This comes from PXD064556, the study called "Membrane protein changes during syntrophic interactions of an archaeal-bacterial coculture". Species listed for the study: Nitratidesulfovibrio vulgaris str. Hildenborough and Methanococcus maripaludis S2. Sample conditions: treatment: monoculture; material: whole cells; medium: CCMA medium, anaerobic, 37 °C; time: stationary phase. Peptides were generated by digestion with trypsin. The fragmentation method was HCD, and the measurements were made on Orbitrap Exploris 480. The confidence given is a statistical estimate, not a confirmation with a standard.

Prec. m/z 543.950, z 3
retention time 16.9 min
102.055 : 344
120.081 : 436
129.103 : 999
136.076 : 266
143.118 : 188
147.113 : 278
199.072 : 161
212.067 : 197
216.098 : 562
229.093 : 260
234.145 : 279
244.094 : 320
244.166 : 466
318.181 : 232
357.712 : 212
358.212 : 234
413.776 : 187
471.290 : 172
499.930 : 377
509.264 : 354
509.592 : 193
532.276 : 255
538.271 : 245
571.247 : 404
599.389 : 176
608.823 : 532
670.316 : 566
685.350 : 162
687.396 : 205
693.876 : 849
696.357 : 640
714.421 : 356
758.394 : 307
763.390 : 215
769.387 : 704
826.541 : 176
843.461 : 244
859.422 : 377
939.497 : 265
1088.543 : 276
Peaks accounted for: 147.113 is y1, 244.166 is y2, 358.212 is y3, 471.290 is y4, 599.389 is y5, 714.421 is y6, 357.712 is y6^2, 843.461 is y7, 1088.543 is y9, 608.823 is y10^2, 693.876 is y12^2, 758.394 is y13^2, 244.094 is b2, 129.103 is y1-18, 216.098 is a2, 538.271 is p-17^3, 102.055 is imm. E
Match: NEGIKNMEDKLNPK
Probability correct: 99%
Lower-ranked matches: none
PTMs: none | Chemical formula: C68H116N20O24S | Calculated mass: 1628.8192 Da | Intensity explained: 48% | Cleavages seen: 11 of 13 | Protein match: 5,10-methenyltetrahydromethanopterin hydrogenase (hmd, Q6M0Z1)